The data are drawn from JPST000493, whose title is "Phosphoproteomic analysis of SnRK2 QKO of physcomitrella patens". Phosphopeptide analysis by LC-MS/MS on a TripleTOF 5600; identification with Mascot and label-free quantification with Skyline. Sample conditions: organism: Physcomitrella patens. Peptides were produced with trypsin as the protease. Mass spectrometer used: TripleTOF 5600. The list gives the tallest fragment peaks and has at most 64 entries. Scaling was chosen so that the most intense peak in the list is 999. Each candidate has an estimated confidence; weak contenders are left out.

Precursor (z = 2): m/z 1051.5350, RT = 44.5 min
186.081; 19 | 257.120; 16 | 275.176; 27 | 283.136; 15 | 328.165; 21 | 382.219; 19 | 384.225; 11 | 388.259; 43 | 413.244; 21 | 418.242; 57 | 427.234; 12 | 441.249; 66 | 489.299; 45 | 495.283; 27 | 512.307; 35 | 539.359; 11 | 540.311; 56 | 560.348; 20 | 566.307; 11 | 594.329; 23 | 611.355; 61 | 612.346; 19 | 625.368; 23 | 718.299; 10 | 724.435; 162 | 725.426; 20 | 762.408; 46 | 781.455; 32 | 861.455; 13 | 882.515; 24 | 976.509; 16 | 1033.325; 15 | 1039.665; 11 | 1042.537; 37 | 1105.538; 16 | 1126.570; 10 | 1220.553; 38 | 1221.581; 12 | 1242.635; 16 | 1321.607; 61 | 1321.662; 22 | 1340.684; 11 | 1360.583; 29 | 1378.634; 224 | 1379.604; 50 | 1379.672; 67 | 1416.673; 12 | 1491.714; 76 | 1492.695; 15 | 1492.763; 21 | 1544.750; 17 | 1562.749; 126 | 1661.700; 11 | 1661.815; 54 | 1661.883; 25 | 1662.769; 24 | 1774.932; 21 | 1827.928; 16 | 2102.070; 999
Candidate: GQAAIVAIGTDEDVSDATIQK
Estimated confidence: confident
Chemical formula: C88H148N24O35; Calculated monoisotopic mass: 2101.0539 Da; Backbone bonds with an ion: 16 of 20; Measured neutral mass: 2101.055 Da; Order taken from the database: G1-A3, S15-D16, Q20-K21
Assigned peaks: 275.18 is y2, 388.26 is y3, 489.30 is y4, 560.35 is y5, 762.41 is y7, 861.46 is y8, 976.51 is y9, 1105.54 is y10, 1220.55 is y11, 1321.61 is y12, 1378.63 is y13, 1491.71 is y14, 1562.75 is y15, 1661.82 is y16, 1774.93 is y17, 257.12 is b3, 328.17 is b4, 441.25 is b5, 540.31 is b6, 611.36 is b7, 724.44 is b8, 781.46 is b9, 882.52 is b10, 1126.57 is b12, 1340.68 is b14, 1827.93 is b19, 1544.75 is y15-H2O, 594.33 is b7-NH3, 1042.54 is p-H2O++, 2102.07 is p, 384.23 is int(QAAI)